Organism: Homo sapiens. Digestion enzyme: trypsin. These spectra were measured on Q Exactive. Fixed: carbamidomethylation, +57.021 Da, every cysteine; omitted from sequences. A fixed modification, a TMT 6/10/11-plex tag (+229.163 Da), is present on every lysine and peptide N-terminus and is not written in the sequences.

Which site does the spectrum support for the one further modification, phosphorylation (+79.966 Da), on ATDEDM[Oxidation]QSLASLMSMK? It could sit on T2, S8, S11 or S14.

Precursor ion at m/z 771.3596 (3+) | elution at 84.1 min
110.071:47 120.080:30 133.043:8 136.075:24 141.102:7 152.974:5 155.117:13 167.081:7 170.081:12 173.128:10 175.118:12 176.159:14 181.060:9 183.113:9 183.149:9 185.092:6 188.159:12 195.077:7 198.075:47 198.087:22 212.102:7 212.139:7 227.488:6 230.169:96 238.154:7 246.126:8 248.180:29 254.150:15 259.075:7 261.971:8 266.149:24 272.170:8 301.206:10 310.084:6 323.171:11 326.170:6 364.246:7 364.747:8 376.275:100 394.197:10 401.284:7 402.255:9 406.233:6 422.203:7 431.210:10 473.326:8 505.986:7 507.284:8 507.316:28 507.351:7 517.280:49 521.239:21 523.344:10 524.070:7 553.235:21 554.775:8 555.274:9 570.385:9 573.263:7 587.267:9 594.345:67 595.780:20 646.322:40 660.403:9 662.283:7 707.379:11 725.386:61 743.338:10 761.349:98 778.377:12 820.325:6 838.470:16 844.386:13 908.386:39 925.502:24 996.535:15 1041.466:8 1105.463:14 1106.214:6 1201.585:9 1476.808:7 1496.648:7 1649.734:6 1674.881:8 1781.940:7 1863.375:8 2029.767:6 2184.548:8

site: S8 | peptide: ATDEDM[Oxidation]QS[Phospho]LASLMSMK. The signal assigned to y6 at 925.502 and y7 at 996.535 is compatible with S8 and not with S11. b3 at 517.280, b4 at 646.322 and b5 at 761.349: consistent with S8, not with T2. Take y3 at 594.345, y4 at 725.386 and y6 at 925.502: this evidence fits S8 and not S14.

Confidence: 0.99
Fragment matches: whole tag at 230.169; b1 at 301.206; y1 at 376.275; b2 at 402.255; y2 at 507.316; b3 at 517.280; y3 at 594.345; b4 at 646.322; y4-H2O at 707.379; y4 at 725.386; b5-H2O at 743.338; b5 at 761.349; y5 at 838.470; b6-CH4SO at 844.386; b6 at 908.386; y6 at 925.502; y7 at 996.535; b8-H3PO4 at 1105.463